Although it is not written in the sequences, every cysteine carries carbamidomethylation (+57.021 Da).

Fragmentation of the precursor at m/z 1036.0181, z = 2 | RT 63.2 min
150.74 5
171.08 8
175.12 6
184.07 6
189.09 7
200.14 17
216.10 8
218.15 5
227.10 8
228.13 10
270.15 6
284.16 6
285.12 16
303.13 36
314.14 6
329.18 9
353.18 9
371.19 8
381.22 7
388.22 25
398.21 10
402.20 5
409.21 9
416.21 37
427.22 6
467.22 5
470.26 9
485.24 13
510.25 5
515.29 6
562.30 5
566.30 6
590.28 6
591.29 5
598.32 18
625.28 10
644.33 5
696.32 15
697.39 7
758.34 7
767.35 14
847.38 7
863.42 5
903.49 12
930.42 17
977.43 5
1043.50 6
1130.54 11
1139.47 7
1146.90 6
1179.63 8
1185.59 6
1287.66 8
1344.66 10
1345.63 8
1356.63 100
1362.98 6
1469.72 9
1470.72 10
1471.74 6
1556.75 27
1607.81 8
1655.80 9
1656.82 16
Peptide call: STNIVSLPESIYAADEYAK (99%)
Explained intensity: 68%
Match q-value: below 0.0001
Observed mass: 2070.022 Da
Order not shown by the fragments: S1-T2, P8-E9, A18-K19
Peak labels: 218.15 is y2, 381.22 is y3, 510.25 is y4, 625.28 is y5, 696.32 is y6, 767.35 is y7, 930.42 is y8, 1043.50 is y9, 1130.54 is y10, 1356.63 is y12, 1469.72 is y13, 1556.75 is y14, 1655.80 is y15, 189.09 is b2, 303.13 is b3, 416.21 is b4, 515.29 is b5, 200.14 is y2-18, 171.08 is b2-18, 285.12 is b3-18, 398.21 is b4-18, 697.39 is b7-18, 1287.66 is b12-17, 388.22 is a4, 216.10 is int TN, 227.10 is int PE, 228.13 is int NI, 314.14 is int PES, 329.18 is int TNI, 427.22 is int SLPE, 1470.72 is y13+i, 1656.82 is y15+i

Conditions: Proteins were proteolysed with trypsin. Fragmentation = HCD.